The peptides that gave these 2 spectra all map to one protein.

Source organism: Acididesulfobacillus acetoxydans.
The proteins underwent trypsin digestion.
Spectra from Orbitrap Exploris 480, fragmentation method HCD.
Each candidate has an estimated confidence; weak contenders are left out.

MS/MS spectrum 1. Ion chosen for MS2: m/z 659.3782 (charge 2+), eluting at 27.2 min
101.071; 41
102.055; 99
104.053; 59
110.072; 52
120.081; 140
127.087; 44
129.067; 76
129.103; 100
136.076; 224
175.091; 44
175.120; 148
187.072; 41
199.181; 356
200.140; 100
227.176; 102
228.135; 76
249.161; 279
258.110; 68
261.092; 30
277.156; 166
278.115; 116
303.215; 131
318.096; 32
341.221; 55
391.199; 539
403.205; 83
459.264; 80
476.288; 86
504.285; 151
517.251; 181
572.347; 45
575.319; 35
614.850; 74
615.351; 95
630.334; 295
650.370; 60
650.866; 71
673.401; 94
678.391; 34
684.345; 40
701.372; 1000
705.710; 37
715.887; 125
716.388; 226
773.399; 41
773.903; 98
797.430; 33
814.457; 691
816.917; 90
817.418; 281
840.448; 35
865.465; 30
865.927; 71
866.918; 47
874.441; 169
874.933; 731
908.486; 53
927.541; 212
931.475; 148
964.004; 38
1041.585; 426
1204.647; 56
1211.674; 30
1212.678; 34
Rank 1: IYNLIALNGGNR
Probability: 0.90
Could also be: none
Labelled peaks: 175.120 = y1, 403.205 = y4, 517.251 = y5, 630.334 = y6, 701.372 = y7, 814.457 = y8, 927.541 = y9, 1041.585 = y10, 1204.647 = y11, 277.156 = b2, 391.199 = b3, 504.285 = b4, 684.345 = y7-NH3, 797.430 = y8-NH3, 249.161 = a2, 476.288 = a4, 650.370 = precursor-H2O++, 199.181 = internal LI-CO, 200.140 = internal NL-CO, 227.176 = internal LI, 228.135 = internal NL, 278.115 = internal YN, 341.221 = internal NLI, 136.076 = immonium Y, 650.866 = precursor-H2O++ M+1

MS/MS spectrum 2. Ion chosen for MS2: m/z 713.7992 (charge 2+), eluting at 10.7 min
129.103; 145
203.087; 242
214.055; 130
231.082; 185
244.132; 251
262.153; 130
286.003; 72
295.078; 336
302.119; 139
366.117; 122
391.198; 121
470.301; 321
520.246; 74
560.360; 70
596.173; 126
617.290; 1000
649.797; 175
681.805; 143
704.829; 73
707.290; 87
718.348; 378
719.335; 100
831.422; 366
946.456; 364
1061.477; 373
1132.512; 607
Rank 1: M[Oxidation]M[Oxidation]ADDLTPEESR
Probability: 0.99
Could also be: none
Labelled peaks: 262.153 = y2, 391.198 = y3, 520.246 = y4, 617.290 = y5, 718.348 = y6, 831.422 = y7, 946.456 = y8, 1061.477 = y9, 1132.512 = y10, 295.078 = b2, 366.117 = b3, 596.173 = b5, 231.082 = b2-CH4SO, 302.119 = b3-CH4SO, 681.805 = precursor-CH4SO++

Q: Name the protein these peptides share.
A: Mycofactocin maturase MftC (DEACI_2419, A0A8S0WYZ7).

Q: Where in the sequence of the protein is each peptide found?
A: MMADDLTPEESR (220-231), IYNLIALNGGNR (280-291).

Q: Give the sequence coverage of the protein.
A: 24/399 residues (6%).